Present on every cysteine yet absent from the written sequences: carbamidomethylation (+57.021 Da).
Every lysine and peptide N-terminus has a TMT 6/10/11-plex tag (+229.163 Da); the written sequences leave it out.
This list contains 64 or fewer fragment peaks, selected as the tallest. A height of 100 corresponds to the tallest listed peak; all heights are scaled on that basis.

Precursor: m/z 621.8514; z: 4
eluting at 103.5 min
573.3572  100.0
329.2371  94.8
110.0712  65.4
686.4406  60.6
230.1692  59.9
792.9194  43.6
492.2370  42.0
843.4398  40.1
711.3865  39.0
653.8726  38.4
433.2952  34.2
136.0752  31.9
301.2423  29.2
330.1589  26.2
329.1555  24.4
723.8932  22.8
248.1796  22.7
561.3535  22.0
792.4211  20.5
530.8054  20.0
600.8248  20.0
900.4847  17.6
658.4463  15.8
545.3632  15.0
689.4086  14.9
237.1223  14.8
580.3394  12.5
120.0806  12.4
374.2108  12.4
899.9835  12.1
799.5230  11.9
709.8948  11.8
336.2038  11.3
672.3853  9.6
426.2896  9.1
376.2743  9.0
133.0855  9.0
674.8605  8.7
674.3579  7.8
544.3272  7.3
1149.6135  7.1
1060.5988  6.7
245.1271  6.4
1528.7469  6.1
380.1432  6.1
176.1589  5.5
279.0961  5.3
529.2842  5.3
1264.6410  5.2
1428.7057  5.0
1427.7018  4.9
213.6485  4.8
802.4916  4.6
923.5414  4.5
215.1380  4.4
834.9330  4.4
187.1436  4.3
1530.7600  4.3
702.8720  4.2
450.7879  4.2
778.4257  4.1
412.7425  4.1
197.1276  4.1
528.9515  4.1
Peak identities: no ion series assigned
Proposed peptide: unidentified
Observed mass: 2483.376 Da

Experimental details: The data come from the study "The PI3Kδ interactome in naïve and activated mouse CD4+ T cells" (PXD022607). The analysed material came from Mus musculus. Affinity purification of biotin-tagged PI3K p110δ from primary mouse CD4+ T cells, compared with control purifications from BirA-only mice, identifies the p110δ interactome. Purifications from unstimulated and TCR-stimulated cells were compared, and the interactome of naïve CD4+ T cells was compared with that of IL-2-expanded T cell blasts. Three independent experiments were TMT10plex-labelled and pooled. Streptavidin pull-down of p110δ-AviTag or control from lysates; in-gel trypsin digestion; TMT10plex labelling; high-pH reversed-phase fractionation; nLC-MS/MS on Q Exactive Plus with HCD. Sample details: material: CD4+ T cell blasts; extract: streptavidin affinity purification; mixed: p110δ-AviTag vs control pull-down, unstimulated vs TCR-stimulated. The digest was prepared with trypsin. Which instrument and fragmentation? Q Exactive Plus and HCD.